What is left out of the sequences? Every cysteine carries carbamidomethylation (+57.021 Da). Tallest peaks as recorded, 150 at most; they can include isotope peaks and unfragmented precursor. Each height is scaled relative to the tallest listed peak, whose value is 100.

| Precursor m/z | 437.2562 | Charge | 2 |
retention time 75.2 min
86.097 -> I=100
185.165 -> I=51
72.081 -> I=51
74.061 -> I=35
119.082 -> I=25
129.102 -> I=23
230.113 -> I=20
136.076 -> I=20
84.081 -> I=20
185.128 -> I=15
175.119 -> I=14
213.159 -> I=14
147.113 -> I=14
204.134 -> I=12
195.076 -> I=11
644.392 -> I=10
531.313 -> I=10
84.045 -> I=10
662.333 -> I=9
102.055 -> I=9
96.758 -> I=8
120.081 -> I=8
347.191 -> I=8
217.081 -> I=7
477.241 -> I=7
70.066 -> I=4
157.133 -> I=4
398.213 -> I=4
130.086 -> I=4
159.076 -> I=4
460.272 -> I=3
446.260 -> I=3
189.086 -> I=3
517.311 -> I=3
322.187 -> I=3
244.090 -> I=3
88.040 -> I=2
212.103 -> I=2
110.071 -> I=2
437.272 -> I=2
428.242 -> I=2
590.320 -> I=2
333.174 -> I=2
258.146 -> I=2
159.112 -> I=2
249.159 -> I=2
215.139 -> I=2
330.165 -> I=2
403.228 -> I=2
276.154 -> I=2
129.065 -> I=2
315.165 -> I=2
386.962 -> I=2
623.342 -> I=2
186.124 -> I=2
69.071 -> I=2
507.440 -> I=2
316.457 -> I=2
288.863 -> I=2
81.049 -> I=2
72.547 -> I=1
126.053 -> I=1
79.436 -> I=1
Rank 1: TQLALAEK
ID confidence: confident, 99%
PTMs: none
Chemical formula: C38H68N10O13
Matched intensity: 46%
Bonds covered: 6 of 7
Protein match: Eukaryotic translation initiation factor 3 subunit F (TRIADDRAFT_51319, B3RIH4)
Protein positions: 269-276
Neutral mass: 872.498 Da
Annotated peaks: 74.061 -> a(1) | 84.045 -> E-H2O immonium | 84.081 -> K-NH3 immonium | 86.097 -> L/I immonium | 102.055 -> E immonium | 129.102 -> y(1)-H2O | 130.086 -> y(1)-NH3 | 147.113 -> y(1) | 212.103 -> b(2)-H2O | 230.113 -> b(2) | 258.146 -> y(2)-H2O | 276.154 -> y(2) | 330.165 -> y(3)-NH3 | 347.191 -> y(3) | 428.242 -> p-H2O++ | 460.272 -> y(4) | 531.313 -> y(5) | 644.392 -> y(6)

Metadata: organism=Trichoplax sp. H2. Experimental condition: material: whole animals. The proteins had been digested by trypsin. Instrument and fragmentation method: Q Exactive, HCD.